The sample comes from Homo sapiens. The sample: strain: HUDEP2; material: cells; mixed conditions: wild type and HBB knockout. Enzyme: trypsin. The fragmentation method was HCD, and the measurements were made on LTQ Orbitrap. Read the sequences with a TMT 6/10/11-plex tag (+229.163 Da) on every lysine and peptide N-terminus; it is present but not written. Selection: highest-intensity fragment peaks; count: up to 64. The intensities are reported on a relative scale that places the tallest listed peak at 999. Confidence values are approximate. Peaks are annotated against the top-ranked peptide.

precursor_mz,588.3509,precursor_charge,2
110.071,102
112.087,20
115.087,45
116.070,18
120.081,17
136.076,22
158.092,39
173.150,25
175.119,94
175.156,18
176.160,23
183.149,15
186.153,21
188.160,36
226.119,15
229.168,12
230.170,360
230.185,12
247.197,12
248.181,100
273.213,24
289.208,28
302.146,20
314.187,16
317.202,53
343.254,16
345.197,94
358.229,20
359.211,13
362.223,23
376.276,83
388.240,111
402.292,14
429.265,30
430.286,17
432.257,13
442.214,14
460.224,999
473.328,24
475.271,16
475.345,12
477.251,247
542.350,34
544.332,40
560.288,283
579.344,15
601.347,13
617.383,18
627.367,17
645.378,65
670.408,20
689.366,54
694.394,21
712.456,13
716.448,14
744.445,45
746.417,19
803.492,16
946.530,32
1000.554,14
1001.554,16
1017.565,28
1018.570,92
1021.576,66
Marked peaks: {"175.12": "y1 +R", "432.26": "y4 +LGS", "746.42": "y7 +NTV", "317.20": "b1 +S", "430.29": "b2 +I", "544.33": "b3 +N", "645.38": "b4 +T", "744.45": "b5 +V", "158.09": "y1-NH3", "302.15": "y3-NH3", "627.37": "b4-H2O", "289.21": "a1", "402.29": "a2", "617.38": "a4", "716.45": "a5", "579.34": "p-H2O 2+", "112.09": "imm. R-NH3", "230.17": "tag ion"}
Proposed sequence: SINTVLGSR
Confidence in the match: 0.80
Neutral mass: 1174.687 Da